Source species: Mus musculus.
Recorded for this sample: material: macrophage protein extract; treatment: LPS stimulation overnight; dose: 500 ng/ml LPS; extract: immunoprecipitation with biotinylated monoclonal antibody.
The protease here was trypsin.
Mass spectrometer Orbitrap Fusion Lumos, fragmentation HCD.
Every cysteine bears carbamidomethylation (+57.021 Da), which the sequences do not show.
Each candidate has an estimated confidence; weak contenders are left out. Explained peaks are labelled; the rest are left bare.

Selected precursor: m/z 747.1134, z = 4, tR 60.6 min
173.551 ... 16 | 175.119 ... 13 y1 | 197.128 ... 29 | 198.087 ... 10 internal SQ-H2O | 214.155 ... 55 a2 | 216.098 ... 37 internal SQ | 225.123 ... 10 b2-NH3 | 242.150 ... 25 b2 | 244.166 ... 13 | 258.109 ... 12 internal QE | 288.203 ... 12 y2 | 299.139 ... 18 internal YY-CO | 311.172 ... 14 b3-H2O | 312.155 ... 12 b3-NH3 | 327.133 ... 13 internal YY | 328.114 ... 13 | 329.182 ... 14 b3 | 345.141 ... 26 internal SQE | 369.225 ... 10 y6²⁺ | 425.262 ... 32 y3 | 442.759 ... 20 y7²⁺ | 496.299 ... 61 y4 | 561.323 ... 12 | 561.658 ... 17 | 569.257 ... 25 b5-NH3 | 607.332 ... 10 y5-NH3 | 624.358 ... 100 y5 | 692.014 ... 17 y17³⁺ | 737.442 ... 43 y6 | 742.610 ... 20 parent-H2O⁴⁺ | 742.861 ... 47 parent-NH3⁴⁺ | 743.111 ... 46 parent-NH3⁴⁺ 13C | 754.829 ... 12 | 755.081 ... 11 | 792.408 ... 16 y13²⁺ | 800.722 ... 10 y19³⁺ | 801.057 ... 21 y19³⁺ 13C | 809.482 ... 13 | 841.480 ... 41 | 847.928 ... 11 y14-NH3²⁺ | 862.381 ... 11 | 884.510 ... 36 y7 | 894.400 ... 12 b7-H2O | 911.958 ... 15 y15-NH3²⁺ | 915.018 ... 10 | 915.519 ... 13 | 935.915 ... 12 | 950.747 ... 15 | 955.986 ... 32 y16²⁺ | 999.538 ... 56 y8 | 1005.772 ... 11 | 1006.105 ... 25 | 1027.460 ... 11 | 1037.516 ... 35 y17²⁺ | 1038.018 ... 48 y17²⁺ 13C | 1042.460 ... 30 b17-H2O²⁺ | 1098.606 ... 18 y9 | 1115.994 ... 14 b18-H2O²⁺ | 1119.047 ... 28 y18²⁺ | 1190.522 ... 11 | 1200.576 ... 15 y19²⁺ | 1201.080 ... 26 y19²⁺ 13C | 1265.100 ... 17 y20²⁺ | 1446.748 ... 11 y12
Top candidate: QLSQEYYYAQQHNSFVDFLQAHLR (confidence 0.99)
Precursor error: +1.3 ppm
Explained intensity: 80%
Backbone bonds with an ion: 18 of 23
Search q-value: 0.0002
Protein: E3 ubiquitin-protein ligase RNF213 (Rnf213, E9Q555)
Residues whose order the peaks leave open: Q1-L2, A9-Q11, N13-F15